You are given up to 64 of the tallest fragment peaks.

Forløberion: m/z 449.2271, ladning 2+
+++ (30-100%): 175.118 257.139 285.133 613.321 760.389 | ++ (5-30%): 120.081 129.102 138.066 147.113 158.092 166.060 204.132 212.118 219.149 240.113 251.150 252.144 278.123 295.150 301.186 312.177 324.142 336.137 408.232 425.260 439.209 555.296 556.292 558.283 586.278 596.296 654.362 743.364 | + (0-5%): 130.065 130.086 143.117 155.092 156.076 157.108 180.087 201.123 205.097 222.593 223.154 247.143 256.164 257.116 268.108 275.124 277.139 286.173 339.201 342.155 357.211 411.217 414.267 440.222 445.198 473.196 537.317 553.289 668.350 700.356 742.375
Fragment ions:
Imm-F 120.081
y1-H2O+ 157.108
y1-NH3+ 158.092
y1+ 175.118
int FG 205.097
int LH-CO 223.154
int LH 251.150
a2+ 257.139
b2+ 285.133
y2-NH3+ 295.150
y2+ 312.177
b3-H2O+ 324.142
int FGM 336.137
b3+ 342.155
y3-NH3+ 408.232
y3+ 425.260
int GMLH 439.209
parent-H2O++ 440.222
a4+ 445.198
b4+ 473.196
a5+ 558.283
b5+ 586.278
y5-NH3+ 596.296
y5+ 613.321
y6-NH3+ 743.364
y6+ 760.389
Possible peptides: {"HFGMLHR": 0.99}
Mods: none; Calculated monoisotopic mass: 896.4439 Da; Precursor error: -4.8 ppm; Share of listed intensity explained: 71%; Backbone bonds with an ion: 6 of 6

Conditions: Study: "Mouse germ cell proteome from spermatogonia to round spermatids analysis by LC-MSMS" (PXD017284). Source organism: Mus musculus. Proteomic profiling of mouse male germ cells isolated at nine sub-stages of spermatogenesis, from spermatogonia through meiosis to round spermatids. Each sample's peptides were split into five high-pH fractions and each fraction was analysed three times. The sample: material: male germ cells; fraction: fraction 5. The protein sample was treated with trypsin for digestion. Measured on Q Exactive HF (HCD).